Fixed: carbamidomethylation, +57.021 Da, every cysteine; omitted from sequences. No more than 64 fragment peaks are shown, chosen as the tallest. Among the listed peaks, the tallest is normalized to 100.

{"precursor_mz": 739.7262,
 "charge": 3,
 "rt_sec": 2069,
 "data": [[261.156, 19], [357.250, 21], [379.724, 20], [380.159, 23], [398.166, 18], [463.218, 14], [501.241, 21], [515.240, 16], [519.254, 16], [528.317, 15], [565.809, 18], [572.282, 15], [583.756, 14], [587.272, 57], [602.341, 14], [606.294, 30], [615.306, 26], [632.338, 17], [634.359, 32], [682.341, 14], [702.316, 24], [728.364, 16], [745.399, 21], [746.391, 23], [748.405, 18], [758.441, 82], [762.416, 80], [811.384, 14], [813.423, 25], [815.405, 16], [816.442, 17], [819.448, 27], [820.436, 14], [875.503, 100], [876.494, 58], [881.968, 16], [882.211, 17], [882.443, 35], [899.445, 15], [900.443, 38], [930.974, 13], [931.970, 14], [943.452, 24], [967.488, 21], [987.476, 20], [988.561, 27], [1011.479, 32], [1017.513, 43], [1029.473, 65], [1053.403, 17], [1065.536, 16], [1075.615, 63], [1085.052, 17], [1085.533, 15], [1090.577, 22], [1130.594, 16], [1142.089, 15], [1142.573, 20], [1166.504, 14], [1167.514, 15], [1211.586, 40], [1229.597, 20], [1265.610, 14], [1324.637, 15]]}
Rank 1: ELAEKEEAEISILQNYLPK
Conf.: 90%
Explained intensity: 40%; Bonds covered: 8 of 18; Source protein: GatB/Yqey domain protein (MXAN_5202, Q1D1W8); Peptide ends: one end was not made by the enzyme
Fragment assignments: 357.250 -> y3; 515.240 -> b9++; 606.294 -> b11-H2O++; 615.306 -> b11++; 634.359 -> y5; 682.341 -> b6-H2O; 745.399 -> y6-NH3; 762.416 -> y6; 811.384 -> b7-H2O; 875.503 -> y7; 900.443 -> b8; 930.974 -> b16++; 1011.479 -> b9-H2O; 1029.473 -> b9; 1075.615 -> y9; 1142.573 -> b10; 1211.586 -> b11-H2O; 1229.597 -> b11; 1324.637 -> b12-H2O

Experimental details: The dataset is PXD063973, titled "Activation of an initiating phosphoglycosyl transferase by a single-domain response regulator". Sampled organism(s): Myxococcus xanthus DK 1622. Sample details: strain: DK1622 background; material: cells. Proteolytic enzyme: trypsin. Measured on Orbitrap Exploris 480 (HCD).